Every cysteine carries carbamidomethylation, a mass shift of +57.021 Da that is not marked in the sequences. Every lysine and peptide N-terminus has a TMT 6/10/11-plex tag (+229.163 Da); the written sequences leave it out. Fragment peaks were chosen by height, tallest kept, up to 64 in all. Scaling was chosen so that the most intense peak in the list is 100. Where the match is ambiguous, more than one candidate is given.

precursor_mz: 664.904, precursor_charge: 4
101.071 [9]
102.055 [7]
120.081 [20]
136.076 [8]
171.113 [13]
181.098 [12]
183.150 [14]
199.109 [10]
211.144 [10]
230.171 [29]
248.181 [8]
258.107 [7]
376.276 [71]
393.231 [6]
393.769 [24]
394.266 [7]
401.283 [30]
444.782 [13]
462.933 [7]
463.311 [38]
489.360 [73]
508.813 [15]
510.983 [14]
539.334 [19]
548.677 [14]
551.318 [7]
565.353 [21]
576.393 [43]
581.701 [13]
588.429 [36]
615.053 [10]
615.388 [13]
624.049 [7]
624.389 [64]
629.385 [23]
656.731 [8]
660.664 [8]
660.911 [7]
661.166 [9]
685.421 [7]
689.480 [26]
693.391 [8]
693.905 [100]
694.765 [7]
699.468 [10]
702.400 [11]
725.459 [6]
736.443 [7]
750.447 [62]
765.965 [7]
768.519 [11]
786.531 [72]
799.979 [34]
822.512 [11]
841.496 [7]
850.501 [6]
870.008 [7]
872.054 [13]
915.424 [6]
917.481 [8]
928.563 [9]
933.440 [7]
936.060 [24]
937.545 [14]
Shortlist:
* SKVDQIQEIVTGNPTVIK - near certain, 99%
Elemental formula: C110[13C]12H209N26[15N]3O35
Theoretical neutral mass: 2655.5780 Da
Intensity explained: 56%
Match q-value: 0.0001
Protein: IQ motif containing GTPase activating protein 1 (Iqgap1, A0A8I6AJK7)
Protein's organism: Rattus norvegicus
Precursor neutral mass: 2655.587 Da
Order not shown by the fragments: S1-D4, G12-N13
Annotated peaks: 376.276: y1; 489.360: y2; 588.429: y3; 689.480: y4; 786.531: y5; 393.769: y5^2; 444.782: b4^2; 508.813: b5^2; 565.353: b6^2; 629.385: b7^2; 693.905: b8^2; 750.447: b9^2; 799.979: b10^2; 850.501: b11^2; 768.519: y5-18; 841.496: b11-18^2; 870.008: b12-18^2; 171.113: internal PT-28; 181.098: internal PT-18; 199.109: internal PT; 258.107: internal QE; 101.071: Imm-Q; 102.055: Imm-E; 230.171: cleaved tag

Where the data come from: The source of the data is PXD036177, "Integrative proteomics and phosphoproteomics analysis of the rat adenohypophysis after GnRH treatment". Species of origin: Rattus norvegicus. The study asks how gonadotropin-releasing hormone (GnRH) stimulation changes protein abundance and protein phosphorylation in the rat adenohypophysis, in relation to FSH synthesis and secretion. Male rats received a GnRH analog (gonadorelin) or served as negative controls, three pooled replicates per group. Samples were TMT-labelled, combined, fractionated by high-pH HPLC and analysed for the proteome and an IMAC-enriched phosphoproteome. Sample details: material: adenohypophysis; multiplexed conditions: negative control and GnRH (gonadorelin) treated. Digestion: trypsin. How were the spectra acquired? On Q Exactive HF, using HCD.